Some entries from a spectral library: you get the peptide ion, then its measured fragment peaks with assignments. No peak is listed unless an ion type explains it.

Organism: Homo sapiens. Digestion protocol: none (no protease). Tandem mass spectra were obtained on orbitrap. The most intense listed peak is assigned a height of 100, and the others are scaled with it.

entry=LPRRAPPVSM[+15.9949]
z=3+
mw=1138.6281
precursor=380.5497
189.087 [6] "y(2)-CH4SO"
235.075 [3] "y(2)-H2O"
253.086 [5] "y(2)"
566.390 [5] "a(5)"
577.359 [13] "b(5)-NH3"
594.384 [8] "b(5)"
663.442 [9] "a(6)"
691.443 [24] "b(6)"
760.498 [11] "a(7)"
771.464 [4] "b(7)-NH3"
788.494 [34] "b(7)"
859.564 [100] "a(8)"
887.559 [16] "b(8)"
946.596 [15] "a(9)"
956.581 [13] "b(9)-H2O"
974.593 [5] "b(9)"
Confidence in the match: firm, 99%

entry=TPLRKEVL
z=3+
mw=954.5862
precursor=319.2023
132.102 [29] "y(1)"
367.246 [6] "internal-PLR"
398.289 [5] "internal-LRK"
495.341 [20] "internal-PLRK"
513.316 [6] "internal-RKEV"
527.331 [12] "internal-LRKE"
596.390 [38] "b(5)"
624.384 [100] "internal-PLRKE"
626.400 [26] "y(5)-H2O"
644.411 [18] "y(5)"
707.421 [5] "b(6)-H2O"
723.452 [69] "internal-PLRKEV"
757.496 [43] "y(6)"
854.548 [48] "y(7)"
Confidence in the match: firm, 99%

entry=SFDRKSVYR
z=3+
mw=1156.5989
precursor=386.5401
120.081 [49] "immonium F"
136.076 [66] "immonium Y"
158.093 [9] "y(1)-NH3"
175.120 [39] "y(1)"
207.114 [60] "a(2)"
321.157 [9] "y(2)-NH3"
338.183 [16] "y(2)"
524.285 [30] "y(4)"
652.380 [18] "y(5)"
791.453 [16] "y(6)-NH3"
808.481 [50] "y(6)"
906.485 [25] "y(7)-NH3"
923.508 [100] "y(7)"
1053.556 [20] "y(8)-NH3"
1070.577 [81] "y(8)"
Confidence in the match: firm, 99%

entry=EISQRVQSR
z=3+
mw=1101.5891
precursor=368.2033
158.093 [6] "y(1)-NH3"
175.119 [19] "y(1)"
183.113 [7] "internal-IS-H2O"
201.124 [4] "internal-IS"
215.140 [11] "a(2)"
216.098 [3] "internal-SQ"
262.152 [4] "y(2)"
372.199 [3] "y(3)-H2O"
390.211 [6] "y(3)"
421.734 [3] "y(7)-H2O 2+"
422.228 [6] "y(7)-NH3 2+"
489.280 [10] "y(4)"
628.354 [8] "y(5)-NH3"
645.380 [9] "y(5)"
756.415 [15] "y(6)-NH3"
773.438 [12] "y(6)"
860.472 [100] "y(7)"
973.555 [8] "y(8)"
Confidence in the match: firm, 99%